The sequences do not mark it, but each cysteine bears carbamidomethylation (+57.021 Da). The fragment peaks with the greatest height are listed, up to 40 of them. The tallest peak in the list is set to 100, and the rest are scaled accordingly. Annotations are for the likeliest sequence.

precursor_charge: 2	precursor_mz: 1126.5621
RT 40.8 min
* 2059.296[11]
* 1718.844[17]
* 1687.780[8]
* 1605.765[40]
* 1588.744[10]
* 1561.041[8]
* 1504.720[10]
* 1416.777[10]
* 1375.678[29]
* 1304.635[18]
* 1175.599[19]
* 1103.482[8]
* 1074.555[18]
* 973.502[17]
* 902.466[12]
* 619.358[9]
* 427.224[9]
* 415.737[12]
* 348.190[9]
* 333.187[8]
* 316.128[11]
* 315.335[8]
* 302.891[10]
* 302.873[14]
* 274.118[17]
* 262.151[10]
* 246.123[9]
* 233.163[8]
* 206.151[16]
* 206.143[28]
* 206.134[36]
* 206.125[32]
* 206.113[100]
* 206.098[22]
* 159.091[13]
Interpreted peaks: 262.151 is y2 | 333.187 is y3 | 902.466 is y8 | 973.502 is y9 | 1074.555 is y10 | 1175.599 is y11 | 1304.635 is y12 | 1375.678 is y13 | 1504.720 is y14 | 1605.765 is y15 | 1718.844 is y16 | 348.190 is b3 | 1588.744 is y15-NH3 | 233.163 is a2 | 159.091 is immonium W
ID: FLSWITEAETTANVLQDASR
P(correct): 99%
Other possibilities: none found
PTMs: none
Monoisotopic mass: 2251.1121 Da
Mass error: -1.1 ppm
Explained intensity: 39%
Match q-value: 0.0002
Protein match: Dystrophin (Dmd, P11531)
Protein positions: 2694-2713
Protein's organism: Mus musculus

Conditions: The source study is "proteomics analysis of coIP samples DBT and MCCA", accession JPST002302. The analysed material came from Mus musculus. Sample conditions: genotype: wild type; treatment: anti-MCCA antibody pull-down. Digested with trypsin. Run on Q Exactive, fragmented with HCD.